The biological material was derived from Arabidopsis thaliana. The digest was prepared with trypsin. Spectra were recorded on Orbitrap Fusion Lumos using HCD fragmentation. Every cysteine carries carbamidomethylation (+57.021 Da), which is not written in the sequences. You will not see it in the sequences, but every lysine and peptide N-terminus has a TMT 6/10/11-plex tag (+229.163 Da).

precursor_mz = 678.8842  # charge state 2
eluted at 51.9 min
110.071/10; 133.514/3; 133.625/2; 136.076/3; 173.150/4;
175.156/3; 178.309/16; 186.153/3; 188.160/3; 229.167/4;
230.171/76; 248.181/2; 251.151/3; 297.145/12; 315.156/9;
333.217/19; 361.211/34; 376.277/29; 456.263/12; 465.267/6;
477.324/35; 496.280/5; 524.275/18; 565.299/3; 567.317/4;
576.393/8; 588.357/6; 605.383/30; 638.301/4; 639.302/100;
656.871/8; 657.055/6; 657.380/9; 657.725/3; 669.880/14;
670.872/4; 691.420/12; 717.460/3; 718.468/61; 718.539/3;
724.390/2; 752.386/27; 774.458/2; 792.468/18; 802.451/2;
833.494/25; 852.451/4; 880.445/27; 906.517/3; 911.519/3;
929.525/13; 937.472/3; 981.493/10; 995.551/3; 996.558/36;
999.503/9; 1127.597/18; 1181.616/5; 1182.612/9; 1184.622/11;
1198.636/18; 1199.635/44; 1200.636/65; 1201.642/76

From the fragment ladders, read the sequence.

A neutral mass of 1355.754 Da follows from the precursor at m/z 678.8842 with charge 2+.

In the y series, reading runs from the C-terminus and begins at water plus a proton (19.018):
y1 376.277: +357.259 = K(+229.16)
y2 477.324: +101.047 = T
y3 605.383: +128.059 = Q
y4 718.468: +113.085 = L/I
y5 833.494: +115.026 = D
y6 996.558: +163.064 = Y
MH+ minus the last y ion: 360.20 = M with the terminal +229.16

b ladder, starting at 1.007 for a proton, read from the N-terminus:
b1 361.211: +360.204 = M with the terminal +229.16
b2 524.275: +163.064 = Y
b3 639.302: +115.027 = D
b4 752.386: +113.084 = L/I
b5 880.445: +128.059 = Q
b6 981.493: +101.048 = T
MH+ minus water minus the last b ion: 357.26 = K(+229.16)

The matched peptide reads MYDIQTK and has a calculated mass of 1355.752 Da. The ladders do not distinguish L from I.

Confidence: 99%
Explained peaks: b_3 at 639.302; intact tag at 230.171; y_4 at 718.468; y_6 at 996.558; y_2 at 477.324; b_1 at 361.211; y_3 at 605.383; y_1 at 376.277; b_4 at 752.386; b_5 at 880.445; y_5 at 833.494; a_1 at 333.217; b_2 at 524.275; precursor-H2O++ at 669.880; b_6 at 981.493; y_3-NH3 at 588.357; a_2 at 496.280; a_5 at 852.451; imm Y at 136.076; a_4 at 724.390